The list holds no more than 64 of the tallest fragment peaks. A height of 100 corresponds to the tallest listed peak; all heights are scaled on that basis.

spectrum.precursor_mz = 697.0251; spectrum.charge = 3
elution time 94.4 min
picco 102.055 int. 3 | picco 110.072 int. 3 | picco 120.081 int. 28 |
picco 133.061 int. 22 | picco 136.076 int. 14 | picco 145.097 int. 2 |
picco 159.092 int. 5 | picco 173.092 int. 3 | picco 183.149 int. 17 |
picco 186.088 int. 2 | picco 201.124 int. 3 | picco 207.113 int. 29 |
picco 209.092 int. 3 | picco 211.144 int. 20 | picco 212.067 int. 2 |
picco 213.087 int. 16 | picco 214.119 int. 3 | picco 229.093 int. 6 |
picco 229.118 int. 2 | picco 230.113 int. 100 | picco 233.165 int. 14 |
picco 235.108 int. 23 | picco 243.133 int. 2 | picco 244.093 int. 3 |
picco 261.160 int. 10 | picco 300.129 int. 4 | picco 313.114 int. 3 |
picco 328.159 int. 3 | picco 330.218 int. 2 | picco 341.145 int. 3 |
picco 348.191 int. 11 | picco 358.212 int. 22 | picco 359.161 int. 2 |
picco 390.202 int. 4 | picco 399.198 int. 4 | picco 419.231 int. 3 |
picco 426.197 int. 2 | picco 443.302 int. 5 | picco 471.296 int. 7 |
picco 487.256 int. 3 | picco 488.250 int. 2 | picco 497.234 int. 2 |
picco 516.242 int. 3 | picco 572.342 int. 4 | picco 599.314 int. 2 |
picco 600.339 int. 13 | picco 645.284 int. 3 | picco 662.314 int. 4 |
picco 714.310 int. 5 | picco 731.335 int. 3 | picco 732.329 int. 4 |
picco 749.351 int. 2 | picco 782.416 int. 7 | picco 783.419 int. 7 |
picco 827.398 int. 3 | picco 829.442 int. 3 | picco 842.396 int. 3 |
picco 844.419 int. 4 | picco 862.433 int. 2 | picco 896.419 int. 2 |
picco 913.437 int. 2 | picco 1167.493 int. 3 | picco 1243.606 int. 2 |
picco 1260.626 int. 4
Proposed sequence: SFLANESIVNNAPIFIEPN [99%]
Elemental formula: C95H145N23O30; Monoisotopic mass: 2088.0528 Da; Precursor error: +0.3 ppm; Bonds covered: 10 of 18; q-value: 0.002; Protein match: DNA-binding protein modulo (mod, P13469); Precursor neutral mass: 2088.053 Da; Peptide ends: one end was not made by the enzyme; Order not fixed by the main ion series: S1-F2, N5-E6, V9-A12, P13-I16
Fragment annotation: 230.113 y2+, 207.113 a2+, 120.081 immonium F, 235.108 b2+, 358.212 internal-PIF, 133.061 y1+, 211.144 internal-PI, 183.149 internal-PI-CO, 213.087 y2-NH3+, 233.165 internal-FL-CO, 600.339 internal-PIFIE, 348.191 b3+, 261.160 internal-FL, 471.296 internal-PIFI, 229.093 internal-NN, 1260.626 b12+, 662.314 b6+, 844.419 b8-H2O+, 300.129 internal-NNA, 390.202 internal-FIE, 732.329 b7-NH3+, 399.198 internal-VNNA, 201.124 internal-SI, 341.145 y3-H2O+, 419.231 b4+, 516.242 b5-NH3+, 487.256 internal-FIEP, 102.055 immonium E, 214.119 internal-VN, 244.093 internal-NE, 328.159 internal-VNN, 731.335 b7-H2O+, 829.442 y7+, 645.284 b6-NH3+, 1243.606 b12-NH3+, 749.351 b7+, 862.433 b8+, 359.161 y3+, 186.088 internal-AN, 243.133 internal-IE

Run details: Sample from Drosophila melanogaster. Enzyme: trypsin. The peptide ions were fragmented by HCD; the mass spectrometer was Q Exactive.